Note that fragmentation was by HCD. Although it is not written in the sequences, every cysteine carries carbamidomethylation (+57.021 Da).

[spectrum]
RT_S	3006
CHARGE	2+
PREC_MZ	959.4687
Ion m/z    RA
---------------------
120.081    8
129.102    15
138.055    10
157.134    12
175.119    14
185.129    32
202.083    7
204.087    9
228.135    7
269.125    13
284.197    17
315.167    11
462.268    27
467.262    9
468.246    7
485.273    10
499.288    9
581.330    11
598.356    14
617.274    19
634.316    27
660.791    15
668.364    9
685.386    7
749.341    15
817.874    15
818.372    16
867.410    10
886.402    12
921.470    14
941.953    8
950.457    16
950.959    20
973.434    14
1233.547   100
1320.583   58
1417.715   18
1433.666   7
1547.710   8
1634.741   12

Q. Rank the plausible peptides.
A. ALVSNLSPYSHDGDSLSR
Reliability: almost certain, 99%
Other contenders: nothing close

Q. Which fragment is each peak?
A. 157.134 is a2, 175.119 is y1, 185.129 is b2, 202.083 is int. SN, 228.135 is int. NL, 284.197 is b3, 315.167 is int. SNL, 462.268 is y4, 467.262 is b5-18, 468.246 is b5-17, 485.273 is b5, 581.330 is b6-17, 598.356 is b6, 617.274 is y11^2+, 634.316 is y6, 660.791 is y12^2+, 668.364 is b7-17, 685.386 is b7, 749.341 is y7, 817.874 is y15^2+, 818.372 is y15^2+ M+1, 867.410 is y16^2+, 886.402 is y8, 950.457 is precursor-18^2+, 950.959 is precursor-17^2+, 973.434 is y9, 1233.547 is y11, 1320.583 is y12, 1433.666 is y13, 1547.710 is y14, 1634.741 is y15

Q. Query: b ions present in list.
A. b2, b3, b5, b6 and b7.

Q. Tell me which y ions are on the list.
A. y1, y4, y6, y7, y8, y9, y11, y12, y13, y14, y15 and y16.

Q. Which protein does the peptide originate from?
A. Membrane-associated phosphatidylinositol transfer protein 1 (PITPNM1, O00562), residues 491 to 508.

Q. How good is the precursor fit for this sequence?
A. We calculate m/z 959.4687, so the error is 0.0 ppm.